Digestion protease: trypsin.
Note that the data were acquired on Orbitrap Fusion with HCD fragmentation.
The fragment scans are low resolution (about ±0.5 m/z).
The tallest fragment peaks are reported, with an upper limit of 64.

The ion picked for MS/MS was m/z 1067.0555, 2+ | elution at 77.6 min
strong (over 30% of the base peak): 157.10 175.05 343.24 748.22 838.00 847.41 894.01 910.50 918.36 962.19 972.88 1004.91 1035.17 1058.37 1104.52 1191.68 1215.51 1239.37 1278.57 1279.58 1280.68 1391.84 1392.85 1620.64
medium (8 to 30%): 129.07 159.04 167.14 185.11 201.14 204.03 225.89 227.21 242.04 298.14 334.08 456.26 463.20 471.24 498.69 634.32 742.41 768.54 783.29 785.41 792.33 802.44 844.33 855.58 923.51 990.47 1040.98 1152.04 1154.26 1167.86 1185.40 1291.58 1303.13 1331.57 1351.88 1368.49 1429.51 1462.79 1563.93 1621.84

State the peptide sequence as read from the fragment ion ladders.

The 2+ precursor ion, m/z 1067.0555, has neutral mass 2132.096 Da.

y series, C-terminal residue first, counted from water plus a proton (19.018):
y1 175.05: +156.03 = R
y3 343.24: +168.19 = a gap that may be A + P (this step gives no order)
y4 471.24: +128.00 = K/Q
y5 634.32: +163.08 = Y
y6 748.22: +113.90 = N
y7 847.41: +99.19 = V
y8 918.36: +70.95 = A
y9 1104.52: +186.16 = W
y10 1191.68: +87.16 = S
y11 1278.57: +86.89 = S
y12 1391.84: +113.27 = L/I
y13 1462.79: +70.95 = A
y14 1563.93: +101.14 = T
y15 1620.64: +56.71 = G
Step from the last y ion to MH+: 512.46 = an unread stretch

Take a proton (1.007) as the start and read the b series from the N-terminus:
b2 185.11: +184.10 = a gap that may be A + L/I, or P + S (this step gives no order)
b3 298.14: +113.03 = L/I
b 742.41: +444.27 = an unread stretch
b 855.58: +113.17 = L/I
b 1215.51: +359.93 = an unread stretch

The complement of y 1620.64 lies 215.33 from b 298.14: a gap that may be K/Q + S, or N + T (this step gives no order)

These steps get as far as [gap 184.10]L[gap 215.33]GTALSSWAVNY(K/Q)[gap 168.19]R, leaving the gaps open. L stands for leucine or isoleucine, which have the same mass.

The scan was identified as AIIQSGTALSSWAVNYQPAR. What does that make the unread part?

184.10 Da is AI, whose residues add up to 184.121.
215.33 Da is QS, whose residues add up to 215.091.
168.19 Da is PA, whose residues add up to 168.090.
Whole peptide: calculated 2132.101 Da, measured 2132.096.

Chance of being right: 99%
Explained peaks: {"a2+": 157.10, "imm W": 159.04, "b2-H2O+": 167.14, "y1+": 175.05, "b2+": 185.11, "b3+": 298.14, "y3+": 343.24, "y4+": 471.24, "y5+": 634.32, "b8+": 742.41, "y6+": 748.22, "y7+": 847.41, "b9+": 855.58, "y8+": 918.36, "p-H2O++": 1058.37, "y9+": 1104.52, "y10+": 1191.68, "b12+": 1215.51, "y11+": 1278.57, "y11+ 13C": 1279.58, "y12+": 1391.84, "y12+ 13C": 1392.85, "y13+": 1462.79, "y14+": 1563.93, "y15+": 1620.64}